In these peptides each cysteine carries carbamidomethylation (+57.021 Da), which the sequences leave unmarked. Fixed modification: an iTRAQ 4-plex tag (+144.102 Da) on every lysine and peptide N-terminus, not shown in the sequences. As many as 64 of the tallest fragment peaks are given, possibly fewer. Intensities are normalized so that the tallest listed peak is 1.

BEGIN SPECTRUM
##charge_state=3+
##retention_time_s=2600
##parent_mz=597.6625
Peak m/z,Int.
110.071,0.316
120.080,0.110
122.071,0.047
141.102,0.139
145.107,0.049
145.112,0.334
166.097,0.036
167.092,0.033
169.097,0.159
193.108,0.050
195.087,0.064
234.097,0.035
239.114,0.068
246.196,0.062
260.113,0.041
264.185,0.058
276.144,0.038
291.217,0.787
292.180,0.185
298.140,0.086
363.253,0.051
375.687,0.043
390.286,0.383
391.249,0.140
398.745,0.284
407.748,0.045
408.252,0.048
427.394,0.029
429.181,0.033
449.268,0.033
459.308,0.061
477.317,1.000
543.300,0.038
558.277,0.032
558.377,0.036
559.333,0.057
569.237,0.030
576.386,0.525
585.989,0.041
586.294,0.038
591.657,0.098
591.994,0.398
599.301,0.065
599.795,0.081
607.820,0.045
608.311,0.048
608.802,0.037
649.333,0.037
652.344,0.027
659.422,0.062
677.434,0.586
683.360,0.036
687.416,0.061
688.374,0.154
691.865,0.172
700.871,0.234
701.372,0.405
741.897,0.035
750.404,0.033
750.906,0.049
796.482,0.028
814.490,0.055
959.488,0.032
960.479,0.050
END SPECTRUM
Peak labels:
ion	m/z
y1	291.217
y2	390.286
y3	477.317
y4	576.386
y5	677.434
y6	814.490
y6^2+	407.748
y11^2+	652.344
y12^2+	700.871
y13^2+	750.404
b1	292.180
b2	391.249
b4	559.333
b5	688.374
b10^2+	608.311
y3-18	459.308
y4-18	558.377
y5-18	659.422
y6-18	796.482
y6-18^2+	398.745
y7-18^2+	449.268
y9-18^2+	543.300
y10-18^2+	607.820
y12-18^2+	691.865
y13-17^2+	741.897
b8-18	959.488
b10-18^2+	599.301
a1	264.185
a2	363.253
precursor-18^3+	591.657
precursor-17^3+	591.994
internal PA-28	141.102
internal PA	169.097
internal TH	239.114
internal PAE	298.140
internal PAEM	429.181
immonium H	110.071
immonium F	120.080
y6^2+ 13C	408.252
y13^2+ 13C	750.906
Peptide candidates:
* FVPAEMGTHTVSVK (prob. 0.99)
PTMs: only the fixed ones
Elemental formula: C75[13C]6H131N19[15N]2O22S
Precursor mass error: +0.9 ppm
Matched intensity: 80%
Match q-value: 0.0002
Species: Homo sapiens
Stretches of unproven order: M6-T8

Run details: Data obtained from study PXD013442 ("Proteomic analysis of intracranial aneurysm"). Taxon: Homo sapiens. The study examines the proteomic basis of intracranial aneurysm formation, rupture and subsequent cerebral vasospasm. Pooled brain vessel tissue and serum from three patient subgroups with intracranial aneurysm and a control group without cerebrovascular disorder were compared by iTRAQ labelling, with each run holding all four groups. Conditions of this sample: material: brain vessel tissue; groups in itraq mix: control and three intracranial aneurysm subgroups (pooled). The digesting enzyme was trypsin. Data were collected with HCD fragmentation on LTQ Orbitrap.